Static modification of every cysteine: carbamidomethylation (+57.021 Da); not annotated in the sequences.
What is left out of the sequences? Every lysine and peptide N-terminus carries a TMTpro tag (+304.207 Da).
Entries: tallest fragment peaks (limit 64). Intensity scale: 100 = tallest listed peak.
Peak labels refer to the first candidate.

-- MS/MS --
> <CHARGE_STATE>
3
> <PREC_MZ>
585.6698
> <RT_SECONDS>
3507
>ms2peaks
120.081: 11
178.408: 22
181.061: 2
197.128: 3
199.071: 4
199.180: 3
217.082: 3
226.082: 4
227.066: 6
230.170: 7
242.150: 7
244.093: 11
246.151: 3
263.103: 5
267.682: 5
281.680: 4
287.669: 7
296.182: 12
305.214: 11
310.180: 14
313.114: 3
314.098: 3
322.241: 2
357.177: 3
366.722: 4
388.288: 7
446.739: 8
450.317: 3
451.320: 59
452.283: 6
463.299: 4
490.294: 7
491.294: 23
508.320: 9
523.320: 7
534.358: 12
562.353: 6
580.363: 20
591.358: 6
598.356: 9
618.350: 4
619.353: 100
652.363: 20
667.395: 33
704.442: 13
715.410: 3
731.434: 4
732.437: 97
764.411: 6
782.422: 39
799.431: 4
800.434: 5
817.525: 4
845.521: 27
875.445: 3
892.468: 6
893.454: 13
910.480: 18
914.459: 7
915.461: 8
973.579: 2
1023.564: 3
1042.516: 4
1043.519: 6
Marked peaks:
* 451.320 = y1 +K
* 580.363 = y2 +E
* 667.395 = y3 +S
* 782.422 = y4 +D
* 910.480 = y5 +Q
* 1023.564 = y6 +L
* 491.294 = b1 +W
* 619.353 = b2 +Q
* 732.437 = b3 +L
* 845.521 = b4 +L
* 973.579 = b5 +Q
* 562.353 = y2-H2O
* 281.680 = y2-H2O++
* 764.411 = y4-H2O
* 892.468 = y5-H2O
* 893.454 = y5-NH3
* 446.739 = y5-H2O++
* 715.410 = b3-NH3
* 463.299 = a1
* 591.358 = a2
* 704.442 = a3
* 817.525 = a4
* 199.071 = internal SE-H2O
* 217.082 = internal SE
* 242.150 = internal QL
* 244.093 = internal QD
* 357.177 = internal LQD
* 305.214 = cleaved tag
Assignment: WQLLQDSEK, probability 99%
Modified residues: only the fixed ones
Molecular formula: C67[13C]14H129N15[15N]4O23
Calculated mass: 1753.9860 Da
Bonds covered: 8 of 8
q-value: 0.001
Taxon: Homo sapiens
Measured neutral mass: 1753.988 Da
Order not shown by the fragments: none
Apparently also in the isolation window: FAEFDQIM(ox)K (3+, m/z 584.99): b2 523.320, y2 598.356, b3 652.363, b4 799.431, b5 914.459, b6 1042.516

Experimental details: Organism of origin: Homo sapiens. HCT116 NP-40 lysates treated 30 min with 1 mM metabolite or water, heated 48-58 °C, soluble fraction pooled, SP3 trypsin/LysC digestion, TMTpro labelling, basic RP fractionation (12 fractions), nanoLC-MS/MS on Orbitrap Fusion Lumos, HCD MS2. Sample details: strain: HCT116; material: cell lysate; extract: soluble fraction after 48-58 °C heat gradient; multiplexed treatments: water control, O-acetyl-ADP-ribose, ADP-ribose, nicotinamide, NAD, AMP (1 mM each). Digestion enzyme: trypsin. How were the spectra acquired? On Orbitrap Fusion Lumos, using HCD.